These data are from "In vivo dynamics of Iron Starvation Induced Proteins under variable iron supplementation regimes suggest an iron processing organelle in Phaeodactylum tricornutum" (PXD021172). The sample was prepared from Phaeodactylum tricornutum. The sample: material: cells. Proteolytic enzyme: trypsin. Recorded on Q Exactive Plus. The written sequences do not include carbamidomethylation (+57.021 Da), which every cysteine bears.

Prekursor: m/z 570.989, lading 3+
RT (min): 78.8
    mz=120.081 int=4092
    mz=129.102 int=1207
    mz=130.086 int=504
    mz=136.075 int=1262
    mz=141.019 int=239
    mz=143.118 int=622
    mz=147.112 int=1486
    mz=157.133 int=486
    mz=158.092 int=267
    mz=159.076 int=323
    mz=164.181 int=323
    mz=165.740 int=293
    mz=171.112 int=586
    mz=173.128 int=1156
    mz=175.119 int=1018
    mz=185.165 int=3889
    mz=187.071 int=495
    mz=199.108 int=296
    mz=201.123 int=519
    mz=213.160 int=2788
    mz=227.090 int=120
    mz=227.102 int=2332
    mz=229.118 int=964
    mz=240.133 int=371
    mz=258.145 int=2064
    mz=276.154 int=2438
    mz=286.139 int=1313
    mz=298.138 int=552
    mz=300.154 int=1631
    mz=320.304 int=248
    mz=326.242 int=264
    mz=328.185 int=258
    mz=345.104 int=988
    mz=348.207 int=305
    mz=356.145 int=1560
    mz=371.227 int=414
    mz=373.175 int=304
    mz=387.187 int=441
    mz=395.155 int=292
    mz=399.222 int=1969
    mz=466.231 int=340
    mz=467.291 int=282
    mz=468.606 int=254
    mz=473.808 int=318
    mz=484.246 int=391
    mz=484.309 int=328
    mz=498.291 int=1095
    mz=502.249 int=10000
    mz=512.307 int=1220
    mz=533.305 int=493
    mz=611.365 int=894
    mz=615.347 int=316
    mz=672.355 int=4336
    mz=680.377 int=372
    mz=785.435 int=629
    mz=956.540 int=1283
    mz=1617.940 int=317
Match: LVIGEVLDSLGIPEEK (confidence 99%)
Molecular formula: C77H131N17O26 | Monoisotopic mass: 1709.9451 Da | Share of listed intensity explained: 74% | Cleavages seen: 9 of 15 | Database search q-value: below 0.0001 | Protein: histidine--tRNA ligase (PTTT1_LOCUS37120, A0A8J9TT07) | Organism: Phaeodactylum tricornutum | Neutral mass: 1709.945 Da | Order not fixed by the main ion series: L1-V2, G4-E5, L7-S9, G11-I12, P13-E14
Peak identities:
y1 147.112
y2 276.154
y4 502.249
y6 672.355
y7 785.435
b2 213.160
b3 326.242
b5 512.307
b6 611.365
y1-H2O 129.102
y1-NH3 130.086
y2-H2O 258.145
y3-H2O 387.187
y4-H2O 484.246
a2 185.165
a5 484.309
int(IG-CO) 143.118
int(GE-CO) 159.076
int(IG) 171.112
int(SL-CO) 173.128
int(GE) 187.071
int(PE-CO) 199.108
int(SL) 201.123
int(PE) 227.102
int(EV) 229.118
int(GEV) 286.139
int(IGE) 300.154
int(VLD) 328.185
int(PEE) 356.145
int(SLGI) 371.227
int(VIGE) 399.222